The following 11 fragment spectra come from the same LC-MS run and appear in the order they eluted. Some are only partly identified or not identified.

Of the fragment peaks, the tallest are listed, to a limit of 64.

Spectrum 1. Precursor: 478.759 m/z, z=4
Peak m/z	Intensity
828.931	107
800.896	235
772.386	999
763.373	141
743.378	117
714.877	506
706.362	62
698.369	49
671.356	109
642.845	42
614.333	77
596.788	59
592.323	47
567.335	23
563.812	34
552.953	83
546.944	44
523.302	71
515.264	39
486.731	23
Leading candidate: unassigned

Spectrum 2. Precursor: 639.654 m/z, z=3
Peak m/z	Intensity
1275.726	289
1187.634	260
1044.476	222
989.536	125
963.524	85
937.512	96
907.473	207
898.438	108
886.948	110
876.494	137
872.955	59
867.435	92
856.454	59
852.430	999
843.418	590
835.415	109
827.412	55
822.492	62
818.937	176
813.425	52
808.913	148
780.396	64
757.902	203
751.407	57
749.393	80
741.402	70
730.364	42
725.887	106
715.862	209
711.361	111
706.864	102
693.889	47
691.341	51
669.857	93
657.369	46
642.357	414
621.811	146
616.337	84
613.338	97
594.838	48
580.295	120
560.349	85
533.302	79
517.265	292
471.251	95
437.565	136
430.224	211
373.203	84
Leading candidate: NVSGEVIRW[Dioxidation]NNVSGPEK 0.85
Elemental formula: C81H129N25O29
Fragment ions:
y3	373.203
y4	430.224
y5	517.265
y6	616.337
y7	730.364
y12++	715.862
y13++	780.396
y14++	808.913
y15++	852.430
y9-H2O	1044.476
y12-H2O++	706.864
y15-H2O++	843.418

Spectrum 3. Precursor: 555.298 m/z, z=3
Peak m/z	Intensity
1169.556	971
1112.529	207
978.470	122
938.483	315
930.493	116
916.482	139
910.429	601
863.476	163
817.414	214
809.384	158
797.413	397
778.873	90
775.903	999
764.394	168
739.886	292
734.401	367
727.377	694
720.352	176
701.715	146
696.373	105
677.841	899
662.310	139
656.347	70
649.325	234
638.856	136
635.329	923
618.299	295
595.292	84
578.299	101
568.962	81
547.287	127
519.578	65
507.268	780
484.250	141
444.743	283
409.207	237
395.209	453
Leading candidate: IPVGKGC[Propionamide]GFVQFANR 0.90
Elemental formula: C75H118N22O19S
Fragment ions:
y4	507.268
y5	635.329
y6	734.401
y8	938.483
y9	1112.529
y10	1169.556
y11++	649.325
y12++	677.841
y13++	727.377
y14++	775.903
b9	930.493
y5-NH3	618.299

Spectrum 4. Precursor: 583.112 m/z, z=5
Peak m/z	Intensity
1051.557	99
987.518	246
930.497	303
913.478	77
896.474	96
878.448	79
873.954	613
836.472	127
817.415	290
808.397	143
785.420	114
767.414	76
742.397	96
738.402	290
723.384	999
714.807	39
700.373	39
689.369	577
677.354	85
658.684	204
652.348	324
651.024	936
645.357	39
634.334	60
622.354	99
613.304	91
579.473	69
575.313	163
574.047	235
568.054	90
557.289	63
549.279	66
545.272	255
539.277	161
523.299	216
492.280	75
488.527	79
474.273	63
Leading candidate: HLKFNEQAEQIHSAIINTIAEGKYR as its M+1 isotope 0.90
Elemental formula: C129H204N38O39
Fragment ions:
y4	523.299
y5	652.348
y6	723.384
y7	836.472
y9	1051.557
b9++	549.279
b10++	613.304
b14++	817.415
b14+++	545.272
b15++	873.954
b16++	930.497
b17++	987.518
b17+++	658.684
y5-H2O	634.334
b5-H2O	622.354
b14-H2O++	808.397

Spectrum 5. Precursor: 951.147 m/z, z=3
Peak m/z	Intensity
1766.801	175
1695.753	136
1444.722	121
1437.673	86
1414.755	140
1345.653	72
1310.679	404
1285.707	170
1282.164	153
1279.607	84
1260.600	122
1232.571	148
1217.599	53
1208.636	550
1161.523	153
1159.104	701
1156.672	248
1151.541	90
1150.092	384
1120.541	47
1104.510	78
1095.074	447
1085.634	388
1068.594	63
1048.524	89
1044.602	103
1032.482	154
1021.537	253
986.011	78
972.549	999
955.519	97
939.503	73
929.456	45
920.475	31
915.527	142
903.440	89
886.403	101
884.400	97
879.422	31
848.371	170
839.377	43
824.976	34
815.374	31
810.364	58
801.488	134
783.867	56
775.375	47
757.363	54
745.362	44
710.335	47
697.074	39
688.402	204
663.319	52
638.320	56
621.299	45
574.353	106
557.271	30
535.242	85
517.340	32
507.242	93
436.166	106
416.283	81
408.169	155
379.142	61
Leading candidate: GC[Propionamide]GFVQFANRQSAEEAIGNLNGTVIGK 0.75
Fragment ions:
y4	416.283
y5	517.340
y6	574.353
y7	688.402
y8	801.488
y9	915.527
y10	972.549
y11	1085.634
y12	1156.672
y13	1285.707
y14	1414.755
y19++	986.011
y20++	1021.537
y21++	1095.074
y22++	1159.104
y23++	1208.636
y24++	1282.164
y25++	1310.679
b4	436.166
b5	535.242
b7	810.364
b10	1151.541
b11	1279.607
b13	1437.673
b14++	783.867
b15	1695.753
b15++	848.371
b16	1766.801
y10-NH3	955.519
y11-NH3	1068.594
y18-NH3++	920.475
y22-H2O++	1150.092
b13-H2O++	710.335
b15-H2O++	839.377
a4	408.169
a5	507.242
int C[Propionamide]GF	379.142

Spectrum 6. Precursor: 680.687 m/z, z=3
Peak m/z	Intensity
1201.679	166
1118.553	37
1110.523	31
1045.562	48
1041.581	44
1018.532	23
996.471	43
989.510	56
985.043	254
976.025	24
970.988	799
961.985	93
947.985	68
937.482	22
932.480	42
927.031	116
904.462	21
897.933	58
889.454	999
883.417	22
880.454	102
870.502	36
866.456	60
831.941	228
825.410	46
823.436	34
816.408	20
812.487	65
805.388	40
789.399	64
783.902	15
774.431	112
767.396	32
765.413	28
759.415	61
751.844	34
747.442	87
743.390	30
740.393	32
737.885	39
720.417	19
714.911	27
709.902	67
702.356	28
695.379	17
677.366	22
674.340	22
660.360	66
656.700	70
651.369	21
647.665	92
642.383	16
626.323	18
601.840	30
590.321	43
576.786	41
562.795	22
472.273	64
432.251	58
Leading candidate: VYDDEVRKFVES[Formyl]LGVEK 0.85
Elemental formula: C91H142N22O31
Fragment ions:
y4	432.251
y6	660.360
y7	789.399
y12++	709.902
y13++	774.431
y14++	831.941
y15++	889.454
y16++	970.988
b9++	576.786
b10++	626.323
y11-H2O++	651.369
y13-H2O++	765.413
y14-NH3++	823.436
y15-H2O++	880.454
y16-H2O++	961.985

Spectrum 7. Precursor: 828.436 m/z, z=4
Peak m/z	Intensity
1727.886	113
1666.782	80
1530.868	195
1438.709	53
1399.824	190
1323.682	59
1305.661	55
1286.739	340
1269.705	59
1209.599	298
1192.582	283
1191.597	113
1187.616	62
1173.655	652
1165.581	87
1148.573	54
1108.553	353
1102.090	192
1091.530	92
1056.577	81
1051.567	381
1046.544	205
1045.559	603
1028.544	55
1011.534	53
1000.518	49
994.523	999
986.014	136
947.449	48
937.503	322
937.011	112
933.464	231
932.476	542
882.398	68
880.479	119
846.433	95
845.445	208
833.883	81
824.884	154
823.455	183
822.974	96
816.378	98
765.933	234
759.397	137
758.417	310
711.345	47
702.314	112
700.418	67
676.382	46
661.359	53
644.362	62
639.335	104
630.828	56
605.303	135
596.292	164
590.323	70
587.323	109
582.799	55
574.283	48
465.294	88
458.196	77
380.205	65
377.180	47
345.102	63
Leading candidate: no reliable match

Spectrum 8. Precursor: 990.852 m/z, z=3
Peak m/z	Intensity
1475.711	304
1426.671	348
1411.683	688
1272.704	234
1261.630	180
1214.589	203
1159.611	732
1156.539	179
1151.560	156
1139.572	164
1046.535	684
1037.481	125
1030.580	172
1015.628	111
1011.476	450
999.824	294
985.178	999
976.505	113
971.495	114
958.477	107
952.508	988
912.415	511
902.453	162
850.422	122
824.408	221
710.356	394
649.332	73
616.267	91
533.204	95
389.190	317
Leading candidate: DGYGRLVLGDIITSVNGTKVSN[Deamidated]GSDLYR 0.85
Elemental formula: C128H208N36O45
Fragment ions:
y6	710.356
y8	912.415
y9	1011.476
y10	1139.572
y12++	649.332
y13	1411.683
y27+++	952.508
b10	1046.535
b11	1159.611
b12	1272.704
p-NH3+++	985.178

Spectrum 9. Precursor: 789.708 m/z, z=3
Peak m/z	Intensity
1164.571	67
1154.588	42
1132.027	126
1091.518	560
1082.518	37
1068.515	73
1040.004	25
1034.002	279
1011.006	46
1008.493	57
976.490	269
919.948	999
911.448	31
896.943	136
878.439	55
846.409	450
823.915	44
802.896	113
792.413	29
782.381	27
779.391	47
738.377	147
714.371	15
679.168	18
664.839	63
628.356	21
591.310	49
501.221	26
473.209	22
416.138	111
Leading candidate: NADDIFSEFFGVSRPS[Formyl]GPSGPR 0.20; NADDIFSEFFGVSRPSGPS[Formyl]GPR 0.20
Fragment ions for the leading candidate:
y8	782.381
y12++	591.310
y13++	664.839
y14++	738.377
y15++	802.896
y16++	846.409
y17++	919.948
y18++	976.490
y19++	1034.002
y20++	1091.518
b4	416.138
y10-NH3	1008.493
y12-NH3	1164.571
y20-H2O++	1082.518

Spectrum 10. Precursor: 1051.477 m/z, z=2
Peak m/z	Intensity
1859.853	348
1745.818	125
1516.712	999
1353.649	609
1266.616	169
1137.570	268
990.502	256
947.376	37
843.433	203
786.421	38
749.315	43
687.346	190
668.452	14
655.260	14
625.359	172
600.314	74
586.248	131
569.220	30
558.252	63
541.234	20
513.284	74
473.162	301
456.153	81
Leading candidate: [Carbamidomethyl]-NADDIYSEFFGVSSPSGPR 0.45; NADD[Carbamidomethyl]IYSEFFGVSSPSGPR 0.10; NAD[Carbamidomethyl]DIYSEFFGVSSPSGPR 0.10
Fragment ions for the leading candidate:
y5	513.284
y6	600.314
y7	687.346
y8	786.421
y9	843.433
y10	990.502
y11	1137.570
y12	1266.616
y13	1353.649
y14	1516.712
y17	1859.853
b4	473.162
b5	586.248
b6	749.315
b5-NH3	569.220
b8-H2O	947.376
a5	558.252

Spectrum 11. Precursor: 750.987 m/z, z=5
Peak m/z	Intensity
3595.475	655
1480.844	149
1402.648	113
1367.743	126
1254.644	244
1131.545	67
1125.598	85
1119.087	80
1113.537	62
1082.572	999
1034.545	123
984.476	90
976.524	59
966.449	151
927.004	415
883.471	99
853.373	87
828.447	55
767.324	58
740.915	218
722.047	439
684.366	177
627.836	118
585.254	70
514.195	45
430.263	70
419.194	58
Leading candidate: ASENGPDLSIFVGDLAPDVSDAVLLETFAGRYPSVK as its M+1 isotope 0.90
Elemental formula: C168H261N41O56
Fragment ions:
y4	430.263
y10	1125.598
y11	1254.644
y11++	627.836
y12	1367.743
y12++	684.366
y13	1480.844
y13++	740.915
y16++	883.471
y17++	927.004
y18++	976.524
y20++	1082.572
y20+++	722.047
b10	984.476
b11	1131.545
b14	1402.648
b8-NH3	767.324
b9-H2O	853.373
b10-H2O	966.449
b11-H2O	1113.537
int FVGD	419.194
int PDVSDA	585.254

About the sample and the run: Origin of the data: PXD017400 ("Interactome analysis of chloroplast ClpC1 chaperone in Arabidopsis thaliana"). The sample was prepared from Arabidopsis thaliana. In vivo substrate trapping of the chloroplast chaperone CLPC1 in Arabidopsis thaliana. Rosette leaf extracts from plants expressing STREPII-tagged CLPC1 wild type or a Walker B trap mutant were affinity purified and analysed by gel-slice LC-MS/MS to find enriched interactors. Digested with trypsin. Measurements were performed with Q Exactive as the instrument.